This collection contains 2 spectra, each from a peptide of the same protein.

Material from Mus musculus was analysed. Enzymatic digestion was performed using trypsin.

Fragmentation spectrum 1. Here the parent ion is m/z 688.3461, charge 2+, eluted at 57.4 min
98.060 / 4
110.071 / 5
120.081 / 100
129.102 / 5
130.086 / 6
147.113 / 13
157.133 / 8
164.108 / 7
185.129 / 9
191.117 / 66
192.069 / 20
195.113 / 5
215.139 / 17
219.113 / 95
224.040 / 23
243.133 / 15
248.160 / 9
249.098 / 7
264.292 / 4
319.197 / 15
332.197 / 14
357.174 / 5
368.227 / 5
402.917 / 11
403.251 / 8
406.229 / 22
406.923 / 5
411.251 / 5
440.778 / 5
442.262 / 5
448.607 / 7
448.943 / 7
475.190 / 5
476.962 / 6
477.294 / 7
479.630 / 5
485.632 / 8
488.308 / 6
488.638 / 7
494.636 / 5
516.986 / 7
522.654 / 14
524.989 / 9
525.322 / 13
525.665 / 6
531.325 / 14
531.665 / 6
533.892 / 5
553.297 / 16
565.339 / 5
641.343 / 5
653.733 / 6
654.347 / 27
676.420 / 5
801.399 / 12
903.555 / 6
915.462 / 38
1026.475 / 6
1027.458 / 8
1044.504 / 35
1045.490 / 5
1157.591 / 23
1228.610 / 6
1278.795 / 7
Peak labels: imm F 120.081, b2 219.113, a2 191.117, y8 915.462, y9 1044.504, y6 654.347, y10 1157.591, y4 406.229, internal LE-28 215.139, y5 553.297, internal LE 243.133, y3 319.197, b3 332.197, y1 147.113, y2 248.160, internal AL 185.129, internal AL-28 157.133, y11 1228.610, y9-18 1026.475, y1-17 130.086, internal LEN 357.174, y1-18 129.102
Peptide matches: {"FALENFTFSATK": "confident, 99%"}

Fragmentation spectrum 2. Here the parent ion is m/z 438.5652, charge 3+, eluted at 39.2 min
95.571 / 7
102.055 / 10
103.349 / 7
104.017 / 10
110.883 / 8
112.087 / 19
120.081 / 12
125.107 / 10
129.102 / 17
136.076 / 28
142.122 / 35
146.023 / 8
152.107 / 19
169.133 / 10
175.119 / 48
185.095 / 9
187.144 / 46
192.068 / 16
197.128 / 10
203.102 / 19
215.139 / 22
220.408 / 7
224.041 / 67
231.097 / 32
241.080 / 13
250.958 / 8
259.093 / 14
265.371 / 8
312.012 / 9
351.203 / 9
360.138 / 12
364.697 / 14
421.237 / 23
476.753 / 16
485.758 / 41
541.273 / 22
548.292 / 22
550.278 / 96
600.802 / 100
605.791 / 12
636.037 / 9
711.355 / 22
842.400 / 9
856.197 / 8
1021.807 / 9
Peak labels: y9^2 600.802, y8^2 550.278, y1 175.119, a2 187.144, y7^2 485.758, internal TE 231.097, imm Y 136.076, y6^2 421.237, y4-17 548.292, y5-17 711.355, y8-18^2 541.273, b2 215.139, internal TE-28 203.102, imm R-17 112.087, y7-18^2 476.753, y5^2 364.697, internal EE 259.093, internal EE-18 241.080, imm F 120.081, internal TEE 360.138, b2-18 197.128, imm E 102.055
Peptide matches: {"LTEELYSFRR": "confident, 99%"}

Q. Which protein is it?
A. Cell division cycle-associated 7-like protein (Cdca7l, Q922M5).

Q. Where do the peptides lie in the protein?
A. FALENFTFSATK (269-280), LTEELYSFRR (281-290).

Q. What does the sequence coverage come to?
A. 5% (22 of 438 residues).